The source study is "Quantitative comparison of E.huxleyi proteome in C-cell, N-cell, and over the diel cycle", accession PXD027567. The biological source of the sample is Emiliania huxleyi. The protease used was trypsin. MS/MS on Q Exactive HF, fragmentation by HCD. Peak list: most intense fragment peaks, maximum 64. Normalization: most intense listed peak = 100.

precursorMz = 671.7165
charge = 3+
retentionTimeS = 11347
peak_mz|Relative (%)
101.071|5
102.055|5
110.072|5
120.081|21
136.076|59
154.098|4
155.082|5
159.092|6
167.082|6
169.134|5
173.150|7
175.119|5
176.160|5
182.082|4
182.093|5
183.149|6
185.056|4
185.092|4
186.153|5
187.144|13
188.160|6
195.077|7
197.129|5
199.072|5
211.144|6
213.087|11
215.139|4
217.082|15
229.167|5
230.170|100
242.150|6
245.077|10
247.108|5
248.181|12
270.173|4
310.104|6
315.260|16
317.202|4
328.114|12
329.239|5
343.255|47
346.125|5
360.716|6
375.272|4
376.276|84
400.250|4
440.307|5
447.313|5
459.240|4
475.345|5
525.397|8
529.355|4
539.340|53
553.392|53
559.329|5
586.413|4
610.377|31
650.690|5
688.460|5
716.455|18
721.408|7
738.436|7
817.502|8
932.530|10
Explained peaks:
| m/z | ion |
|---|---|
| 376.276 | y1 +K[+229.1629] |
| 539.340 | y2 +Y |
| 270.173 | y2^2 |
| 610.377 | y3 +A |
| 738.436 | y4 +Q |
| 343.255 | b1 +[+229.1629]-L |
| 440.307 | b2 +P |
| 553.392 | b3 +L |
| 716.455 | b4 +Y |
| 817.502 | b5 +T |
| 932.530 | b6 +D |
| 721.408 | y4-17 |
| 315.260 | a1 |
| 525.397 | a3 |
| 688.460 | a4 |
| 183.149 | int PL-28 |
| 187.144 | int TL-28 |
| 197.129 | int TL-18 |
| 199.072 | int TD-18 |
| 211.144 | int PL |
| 215.139 | int TL |
| 217.082 | int TD |
| 242.150 | int LQ |
| 245.077 | int DE |
| 328.114 | int TDE-18 |
| 346.125 | int TDE |
| 101.071 | imm. Q |
| 102.055 | imm. E |
| 136.076 | imm. Y |
| 230.170 | whole tag |
Putative peptide: [+229.1629]-LPLYTDETLQAYK[+229.1629] (prob. 0.99)
Modified residues: a TMT 6/10/11-plex tag on the N-terminus and a TMT 6/10/11-plex tag on K13; Elemental formula: C88[13C]8H151N17[15N]2O27; Calculated monoisotopic mass: 2012.1236 Da; Precursor mass error: +2.0 ppm; Stretches of unproven order: E7-L9